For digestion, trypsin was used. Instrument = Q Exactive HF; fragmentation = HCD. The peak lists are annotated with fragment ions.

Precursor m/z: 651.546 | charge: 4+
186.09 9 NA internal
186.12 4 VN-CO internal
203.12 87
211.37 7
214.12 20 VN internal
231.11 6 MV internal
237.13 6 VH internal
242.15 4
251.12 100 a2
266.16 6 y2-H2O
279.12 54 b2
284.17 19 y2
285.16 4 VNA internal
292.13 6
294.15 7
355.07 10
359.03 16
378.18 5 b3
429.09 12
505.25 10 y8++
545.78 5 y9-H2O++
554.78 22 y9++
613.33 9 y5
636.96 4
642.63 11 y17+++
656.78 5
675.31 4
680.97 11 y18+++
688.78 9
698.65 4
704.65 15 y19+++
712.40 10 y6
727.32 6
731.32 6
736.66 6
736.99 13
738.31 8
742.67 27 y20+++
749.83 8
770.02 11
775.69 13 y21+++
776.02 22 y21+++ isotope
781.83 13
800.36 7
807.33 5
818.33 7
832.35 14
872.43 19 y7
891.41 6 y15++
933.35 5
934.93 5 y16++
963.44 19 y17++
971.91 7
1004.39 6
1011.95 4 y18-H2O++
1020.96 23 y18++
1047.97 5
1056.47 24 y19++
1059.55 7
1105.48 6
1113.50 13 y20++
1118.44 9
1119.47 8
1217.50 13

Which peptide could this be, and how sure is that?
FMVNADGSTGERN[Deamidated]DVHC[Carbamidomethyl]VSIEHK
Conf.: highly likely, 90%
Runners-up: none

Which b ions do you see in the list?
b2 and b3.

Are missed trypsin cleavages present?
1 missed, following R12.

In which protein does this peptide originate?
3-methylmercaptopropionyl-CoA dehydrogenase (H16_A0816, Q0KDF8), residues 233 to 255.

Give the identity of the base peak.
The ion a2 accounts for m/z 251.12: the first 2 residues (FM), charge 1+, minus CO.